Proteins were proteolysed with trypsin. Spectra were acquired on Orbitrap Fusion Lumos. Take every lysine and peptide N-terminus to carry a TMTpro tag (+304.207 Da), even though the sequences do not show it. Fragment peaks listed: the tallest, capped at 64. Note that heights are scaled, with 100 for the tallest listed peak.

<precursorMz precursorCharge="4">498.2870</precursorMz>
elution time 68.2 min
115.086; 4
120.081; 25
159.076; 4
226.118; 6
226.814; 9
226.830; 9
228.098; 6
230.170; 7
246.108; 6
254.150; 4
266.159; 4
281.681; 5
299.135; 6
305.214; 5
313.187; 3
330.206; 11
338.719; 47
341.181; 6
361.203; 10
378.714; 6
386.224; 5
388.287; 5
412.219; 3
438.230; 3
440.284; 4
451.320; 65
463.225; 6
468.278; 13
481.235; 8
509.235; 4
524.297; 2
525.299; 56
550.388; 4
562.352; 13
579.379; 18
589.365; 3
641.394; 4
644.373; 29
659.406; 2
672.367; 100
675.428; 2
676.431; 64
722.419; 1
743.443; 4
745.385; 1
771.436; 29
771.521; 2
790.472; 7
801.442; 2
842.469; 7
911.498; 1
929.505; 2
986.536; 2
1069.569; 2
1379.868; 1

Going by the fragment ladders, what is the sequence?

Neutral mass 1989.119 Da (precursor m/z 498.2870, 4+).

y-ion ladder, read starting at the C-terminus, from H2O plus a proton (19.018):
y1 451.320: +432.302 = K(+304.21)
y2 579.379: +128.059 = Q
y3 676.431: +97.052 = P
y4 790.472: +114.041 = N
Step from the last y ion to MH+: 1199.65 = residues not identified by this step

b series, reading in from the N-terminus, initial value a proton (1.007):
b1 468.278: +467.271 = Y with the terminal +304.21
b2 525.299: +57.021 = G
b3 672.367: +147.068 = F
b4 771.436: +99.069 = V
b5 842.469: +71.033 = A
b6 929.505: +87.036 = S
b7 986.536: +57.031 = G

b 986.536 plus y 790.472 differs from the neutral mass plus two protons by 214.13 = a mass that would fit L/I + T

Sequence with mass gaps: YGFVASG{214.13}NPQK.

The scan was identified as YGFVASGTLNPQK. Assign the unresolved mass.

The gap of 214.13 is TL, calculated 214.132.
Total: 1989.118 Da calculated, 1989.119 Da from the precursor.

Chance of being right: 0.99
Labelled peaks: 672.37 is b3 | 451.32 is y1 | 676.43 is y3 | 525.30 is b2 | 338.72 is y3^2 | 771.44 is b4 | 644.37 is a3 | 120.08 is imm. F | 579.38 is y2 | 468.28 is b1 | 562.35 is y2-NH3 | 330.21 is y3-NH3^2 | 842.47 is b5 | 790.47 is y4 | 226.12 is int(PQ) | 228.10 is int(SGT-H2O) | 246.11 is int(SGT) | 305.21 is cleaved tag | 281.68 is y2-NH3^2 | 743.44 is a4 | 159.08 is int(AS) | 440.28 is a1 | 659.41 is y3-NH3 | 1069.57 is b8-H2O | 929.51 is b6 | 986.54 is b7 | 911.50 is b6-H2O